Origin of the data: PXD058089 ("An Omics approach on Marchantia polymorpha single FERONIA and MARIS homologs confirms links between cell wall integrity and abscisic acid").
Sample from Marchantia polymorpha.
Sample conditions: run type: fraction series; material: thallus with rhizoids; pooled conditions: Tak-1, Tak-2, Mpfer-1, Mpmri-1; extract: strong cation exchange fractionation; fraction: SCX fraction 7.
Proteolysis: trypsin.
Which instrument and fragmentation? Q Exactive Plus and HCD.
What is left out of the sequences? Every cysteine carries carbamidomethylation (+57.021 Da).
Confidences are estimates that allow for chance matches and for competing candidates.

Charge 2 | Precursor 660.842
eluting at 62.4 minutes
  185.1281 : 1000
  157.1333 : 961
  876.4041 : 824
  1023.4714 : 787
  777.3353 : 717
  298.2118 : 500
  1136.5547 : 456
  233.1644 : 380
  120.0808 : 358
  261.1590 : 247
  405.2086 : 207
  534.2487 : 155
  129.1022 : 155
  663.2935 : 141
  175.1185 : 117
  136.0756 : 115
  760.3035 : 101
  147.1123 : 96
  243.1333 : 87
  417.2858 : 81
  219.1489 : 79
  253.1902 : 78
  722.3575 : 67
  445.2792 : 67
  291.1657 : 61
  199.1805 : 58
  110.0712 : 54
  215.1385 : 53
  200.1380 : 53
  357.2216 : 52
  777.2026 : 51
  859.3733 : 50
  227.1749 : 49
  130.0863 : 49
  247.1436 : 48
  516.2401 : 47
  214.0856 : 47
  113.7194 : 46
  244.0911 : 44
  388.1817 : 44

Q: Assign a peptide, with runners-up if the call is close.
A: AILFVNEENGSK, 99%

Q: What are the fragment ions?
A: 147.11 [y1] | 291.17 [y3] | 405.21 [y4] | 534.25 [y5] | 663.29 [y6] | 777.34 [y7] | 876.40 [y8] | 1023.47 [y9] | 1136.55 [y10] | 185.13 [b2] | 298.21 [b3] | 445.28 [b4] | 129.10 [y1-H2O] | 130.09 [y1-NH3] | 388.18 [y4-NH3] | 516.24 [y5-H2O] | 760.30 [y7-NH3] | 859.37 [y8-NH3] | 157.13 [a2] | 417.29 [a4] | 199.18 [int(IL-CO)] | 219.15 [int(FV-CO)] | 227.17 [int(IL)] | 233.16 [int(LF-CO)] | 244.09 [int(NE)] | 247.14 [int(FV)] | 261.16 [int(LF)] | 120.08 [imm. F]